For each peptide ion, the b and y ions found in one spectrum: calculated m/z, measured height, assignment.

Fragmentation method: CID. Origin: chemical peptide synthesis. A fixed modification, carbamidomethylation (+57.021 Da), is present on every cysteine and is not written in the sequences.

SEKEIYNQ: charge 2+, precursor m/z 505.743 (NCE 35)
#1 mz=147.076 | h=90 | assignment=y1
#2 mz=217.082 | h=190 | assignment=b2
#3 mz=261.119 | h=490 | assignment=y2
#4 mz=345.177 | h=80 | assignment=b3
#5 mz=375.687 | h=10 | assignment=b6^2+
#6 mz=397.706 | h=10 | assignment=y6^2+
#7 mz=424.183 | h=1000 | assignment=y3
#8 mz=432.709 | h=30 | assignment=b7^2+
#9 mz=462.227 | h=30 | assignment=y7^2+
#10 mz=474.219 | h=360 | assignment=b4
#11 mz=537.267 | h=90 | assignment=y4
#12 mz=587.304 | h=960 | assignment=b5
#13 mz=666.309 | h=150 | assignment=y5
#14 mz=750.367 | h=720 | assignment=b6
#15 mz=794.404 | h=480 | assignment=y6
#16 mz=864.410 | h=460 | assignment=b7

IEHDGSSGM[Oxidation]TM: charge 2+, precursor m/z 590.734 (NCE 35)
#1 mz=243.134 | h=100 | assignment=b2
#2 mz=251.106 | h=550 | assignment=y2
#3 mz=380.193 | h=250 | assignment=b3
#4 mz=398.141 | h=50 | assignment=y3
#5 mz=465.685 | h=200 | assignment=b9^2+
#6 mz=495.220 | h=200 | assignment=b4
#7 mz=516.209 | h=950 | assignment=b10^2+
#8 mz=534.192 | h=100 | assignment=y10^2+
#9 mz=542.195 | h=150 | assignment=y5
#10 mz=552.241 | h=100 | assignment=b5
#11 mz=639.273 | h=300 | assignment=b6
#12 mz=686.248 | h=100 | assignment=y7
#13 mz=726.305 | h=200 | assignment=b7
#14 mz=783.327 | h=300 | assignment=b8
#15 mz=801.275 | h=100 | assignment=y8
#16 mz=930.362 | h=1000 | assignment=b9
#17 mz=938.334 | h=100 | assignment=y9
#18 mz=1031.410 | h=250 | assignment=b10

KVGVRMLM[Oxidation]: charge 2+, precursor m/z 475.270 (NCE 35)
#1 mz=166.053 | h=320 | assignment=y1
#2 mz=228.171 | h=70 | assignment=b2
#3 mz=270.684 | h=10 | assignment=b5^2+
#4 mz=279.137 | h=140 | assignment=y2
#5 mz=285.192 | h=10 | assignment=b3
#6 mz=336.205 | h=130 | assignment=b6^2+
#7 mz=361.688 | h=20 | assignment=y6^2+
#8 mz=384.261 | h=60 | assignment=b4
#9 mz=392.747 | h=1000 | assignment=b7^2+
#10 mz=410.178 | h=70 | assignment=y3
#11 mz=411.222 | h=90 | assignment=y7^2+
#12 mz=540.362 | h=50 | assignment=b5
#13 mz=566.279 | h=370 | assignment=y4
#14 mz=665.347 | h=10 | assignment=y5
#15 mz=671.402 | h=60 | assignment=b6
#16 mz=722.369 | h=100 | assignment=y6
#17 mz=784.486 | h=560 | assignment=b7

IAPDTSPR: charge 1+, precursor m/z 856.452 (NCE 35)
#1 mz=272.172 | h=40 | assignment=y2
#2 mz=359.204 | h=30 | assignment=y3
#3 mz=460.251 | h=1000 | assignment=y4
#4 mz=575.278 | h=20 | assignment=y5
#5 mz=585.288 | h=40 | assignment=b6
#6 mz=672.331 | h=100 | assignment=y6
#7 mz=743.368 | h=30 | assignment=y7

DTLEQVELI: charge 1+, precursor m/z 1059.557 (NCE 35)
#1 mz=587.267 | h=30 | assignment=b5
#2 mz=601.356 | h=20 | assignment=y5
#3 mz=686.336 | h=160 | assignment=b6
#4 mz=730.398 | h=10 | assignment=y6
#5 mz=815.378 | h=270 | assignment=b7
#6 mz=928.462 | h=1000 | assignment=b8
#7 mz=944.530 | h=20 | assignment=y8

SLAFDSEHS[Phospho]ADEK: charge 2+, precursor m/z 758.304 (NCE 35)
#1 mz=272.160 | h=180 | assignment=b3
#2 mz=276.155 | h=360 | assignment=y2
#3 mz=391.182 | h=140 | assignment=y3
#4 mz=419.229 | h=50 | assignment=b4
#5 mz=444.198 | h=10 | assignment=b8^2+
#6 mz=462.219 | h=90 | assignment=y4
#7 mz=491.679 | h=20 | assignment=y8^2+
#8 mz=534.256 | h=100 | assignment=b5
#9 mz=549.193 | h=290 | assignment=y9^2+
#10 mz=621.288 | h=20 | assignment=b6
#11 mz=622.727 | h=240 | assignment=y10^2+
#12 mz=629.218 | h=20 | assignment=y5
#13 mz=658.246 | h=1000 | assignment=y11^2+
#14 mz=685.251 | h=20 | assignment=b12^2+
#15 mz=714.788 | h=160 | assignment=y12^2+
#16 mz=750.330 | h=130 | assignment=b7
#17 mz=982.351 | h=190 | assignment=y8
#18 mz=1054.388 | h=40 | assignment=b9
#19 mz=1097.378 | h=120 | assignment=y9
#20 mz=1125.425 | h=70 | assignment=b10
#21 mz=1240.452 | h=580 | assignment=b11
#22 mz=1244.447 | h=100 | assignment=y10
#23 mz=1315.484 | h=40 | assignment=y11
#24 mz=1369.494 | h=100 | assignment=b12

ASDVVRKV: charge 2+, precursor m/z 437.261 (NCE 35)
#1 mz=159.076 | h=95 | assignment=b2
#2 mz=246.181 | h=53 | assignment=y2
#3 mz=251.179 | h=21 | assignment=y4^2+
#4 mz=274.103 | h=263 | assignment=b3
#5 mz=300.713 | h=274 | assignment=y5^2+
#6 mz=314.674 | h=32 | assignment=b6^2+
#7 mz=358.227 | h=621 | assignment=y6^2+
#8 mz=373.172 | h=137 | assignment=b4
#9 mz=378.722 | h=147 | assignment=b7^2+
#10 mz=402.282 | h=1000 | assignment=y3
#11 mz=472.240 | h=32 | assignment=b5
#12 mz=501.351 | h=758 | assignment=y4
#13 mz=600.419 | h=358 | assignment=y5
#14 mz=628.341 | h=105 | assignment=b6
#15 mz=715.446 | h=368 | assignment=y6
#16 mz=756.436 | h=74 | assignment=b7
#17 mz=802.478 | h=32 | assignment=y7

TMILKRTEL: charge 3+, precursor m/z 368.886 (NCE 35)
#1 mz=132.102 | h=10 | assignment=y1
#2 mz=233.095 | h=80 | assignment=b2
#3 mz=323.698 | h=10 | assignment=y5^2+
#4 mz=346.180 | h=20 | assignment=b3
#5 mz=362.192 | h=70 | assignment=y3
#6 mz=380.240 | h=50 | assignment=y6^2+
#7 mz=436.782 | h=1000 | assignment=y7^2+
#8 mz=487.279 | h=30 | assignment=b8^2+
#9 mz=502.302 | h=130 | assignment=y8^2+

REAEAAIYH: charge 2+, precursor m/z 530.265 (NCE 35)
#1 mz=156.077 | h=200 | assignment=y1
#2 mz=319.140 | h=370 | assignment=y2
#3 mz=371.198 | h=10 | assignment=b7^2+
#4 mz=432.224 | h=50 | assignment=y3
#5 mz=452.730 | h=10 | assignment=b8^2+
#6 mz=486.231 | h=80 | assignment=b4
#7 mz=503.261 | h=30 | assignment=y4
#8 mz=557.268 | h=30 | assignment=b5
#9 mz=574.298 | h=40 | assignment=y5
#10 mz=628.305 | h=180 | assignment=b6
#11 mz=741.389 | h=760 | assignment=b7
#12 mz=903.421 | h=10 | assignment=y8
#13 mz=904.452 | h=1000 | assignment=b8